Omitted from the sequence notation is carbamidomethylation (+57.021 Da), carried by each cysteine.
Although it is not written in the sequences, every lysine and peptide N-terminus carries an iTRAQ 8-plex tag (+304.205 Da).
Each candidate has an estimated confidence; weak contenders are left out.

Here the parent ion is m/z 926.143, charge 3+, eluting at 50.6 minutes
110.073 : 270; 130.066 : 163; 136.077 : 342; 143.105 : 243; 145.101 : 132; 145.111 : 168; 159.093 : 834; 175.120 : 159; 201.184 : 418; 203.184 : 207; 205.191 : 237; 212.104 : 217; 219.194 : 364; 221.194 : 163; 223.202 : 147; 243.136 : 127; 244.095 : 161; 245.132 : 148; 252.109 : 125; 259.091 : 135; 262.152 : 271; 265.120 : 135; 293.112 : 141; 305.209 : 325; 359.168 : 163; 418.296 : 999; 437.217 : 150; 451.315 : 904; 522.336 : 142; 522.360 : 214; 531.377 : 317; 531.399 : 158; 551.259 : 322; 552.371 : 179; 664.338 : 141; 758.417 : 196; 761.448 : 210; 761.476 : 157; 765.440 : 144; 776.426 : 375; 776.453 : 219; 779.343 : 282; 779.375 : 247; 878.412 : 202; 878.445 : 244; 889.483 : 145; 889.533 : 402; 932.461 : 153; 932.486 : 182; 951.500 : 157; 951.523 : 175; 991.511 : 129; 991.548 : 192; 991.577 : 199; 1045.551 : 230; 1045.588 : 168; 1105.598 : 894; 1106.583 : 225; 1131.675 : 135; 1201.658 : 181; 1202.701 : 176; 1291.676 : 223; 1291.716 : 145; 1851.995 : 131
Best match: LLTETENWLYEEGEDQAK
Probability correct: 0.99
Modifications: only the fixed ones
Calculated monoisotopic mass: 2775.4064 Da
Explained intensity: 36%
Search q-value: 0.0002
Protein: Heat shock protein 105 kDa (HSPA4L, A0ABI7YCK3)
Position in protein: 690-707
Species: Felis catus
Observed mass: 2775.407 Da
Residues the ladder does not order: T3-E4, T5-E6, L9-E12, G13-E14, D15-Q16
Peak assignments:
y1: 451.315
y2: 522.360
y4: 765.440
y6: 951.500
b1: 418.296
b2: 531.377
b4: 761.476
b6: 991.548
b7: 1105.598
b8: 1291.676
imm. Y: 136.077
imm. W: 159.093
tag ion: 305.209

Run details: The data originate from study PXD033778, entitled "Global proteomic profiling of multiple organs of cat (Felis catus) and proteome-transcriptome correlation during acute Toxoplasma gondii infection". In terms of species, the sample is from Felis catus. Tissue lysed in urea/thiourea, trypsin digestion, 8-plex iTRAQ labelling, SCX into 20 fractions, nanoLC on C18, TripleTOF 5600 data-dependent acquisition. The peptides result from digestion with trypsin. Instrument for these spectra: TripleTOF 5600.